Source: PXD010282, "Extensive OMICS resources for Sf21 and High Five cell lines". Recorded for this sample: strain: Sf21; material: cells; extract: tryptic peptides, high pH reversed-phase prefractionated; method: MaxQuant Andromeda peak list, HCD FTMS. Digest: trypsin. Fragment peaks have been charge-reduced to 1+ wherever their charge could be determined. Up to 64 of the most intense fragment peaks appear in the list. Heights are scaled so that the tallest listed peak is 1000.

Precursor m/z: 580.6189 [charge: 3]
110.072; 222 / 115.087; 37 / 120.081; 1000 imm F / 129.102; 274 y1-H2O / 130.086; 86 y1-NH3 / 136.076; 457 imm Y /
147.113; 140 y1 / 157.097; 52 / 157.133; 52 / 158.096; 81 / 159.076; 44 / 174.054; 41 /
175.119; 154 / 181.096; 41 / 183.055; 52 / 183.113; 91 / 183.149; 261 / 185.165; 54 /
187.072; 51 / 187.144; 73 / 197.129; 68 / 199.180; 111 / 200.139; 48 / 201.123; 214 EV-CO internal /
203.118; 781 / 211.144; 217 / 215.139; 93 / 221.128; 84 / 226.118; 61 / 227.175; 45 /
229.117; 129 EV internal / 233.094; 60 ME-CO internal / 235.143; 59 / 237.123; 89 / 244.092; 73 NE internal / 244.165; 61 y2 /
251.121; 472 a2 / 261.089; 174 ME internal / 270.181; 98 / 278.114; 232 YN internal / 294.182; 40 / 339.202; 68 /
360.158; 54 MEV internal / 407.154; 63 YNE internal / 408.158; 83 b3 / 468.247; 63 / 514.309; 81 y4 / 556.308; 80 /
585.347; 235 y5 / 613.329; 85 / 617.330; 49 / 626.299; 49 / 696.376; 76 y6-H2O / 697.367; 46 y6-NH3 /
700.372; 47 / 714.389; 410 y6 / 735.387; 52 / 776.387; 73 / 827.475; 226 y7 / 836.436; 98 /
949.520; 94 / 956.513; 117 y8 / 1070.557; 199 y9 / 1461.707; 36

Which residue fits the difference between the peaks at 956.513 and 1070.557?
The difference is 114.044, which corresponds to asparagine (N), residue mass 114.043.

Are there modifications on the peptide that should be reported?
Negative.

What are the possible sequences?
FMEVYNEIEANRPK (prob. 99%)

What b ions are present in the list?
b3.

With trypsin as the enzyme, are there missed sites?
No missed cleavages.